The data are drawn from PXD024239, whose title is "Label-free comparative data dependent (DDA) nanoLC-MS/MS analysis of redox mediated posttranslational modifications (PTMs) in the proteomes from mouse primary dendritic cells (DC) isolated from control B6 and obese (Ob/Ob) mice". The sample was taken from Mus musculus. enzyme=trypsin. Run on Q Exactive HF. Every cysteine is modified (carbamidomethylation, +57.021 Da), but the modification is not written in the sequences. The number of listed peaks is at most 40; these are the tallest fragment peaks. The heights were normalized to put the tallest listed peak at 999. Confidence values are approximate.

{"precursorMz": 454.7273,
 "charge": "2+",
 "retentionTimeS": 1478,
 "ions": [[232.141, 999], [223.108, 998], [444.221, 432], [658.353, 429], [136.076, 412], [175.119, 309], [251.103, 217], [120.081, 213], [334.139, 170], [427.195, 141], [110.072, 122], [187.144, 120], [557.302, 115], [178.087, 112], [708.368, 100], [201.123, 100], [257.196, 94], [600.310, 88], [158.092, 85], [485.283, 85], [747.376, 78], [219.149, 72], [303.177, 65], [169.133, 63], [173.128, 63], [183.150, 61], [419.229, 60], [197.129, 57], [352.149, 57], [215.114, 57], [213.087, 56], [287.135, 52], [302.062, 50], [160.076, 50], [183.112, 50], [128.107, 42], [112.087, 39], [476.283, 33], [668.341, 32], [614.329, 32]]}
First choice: SYTLPDGR, near certain
PTMs: none
Calculated mass: 907.4399 Da
Precursor error: +0.1 ppm
Share of listed intensity explained: 70%
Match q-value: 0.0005
Protein: Actin-related protein 2 (Actr2, P61161)
Residues: 243-250
Neutral mass: 907.440 Da
Termini: one end was not made by the enzyme
Marked peaks: 232.141 is y2, 223.108 is a2, 444.221 is y4, 658.353 is y6, 136.076 is imm. Y, 175.119 is y1, 251.103 is b2, 334.139 is b3-H2O, 427.195 is y4-NH3, 557.302 is y5, 158.092 is y1-NH3, 352.149 is b3, 215.114 is y2-NH3, 213.087 is PD internal, 112.087 is imm. R-NH3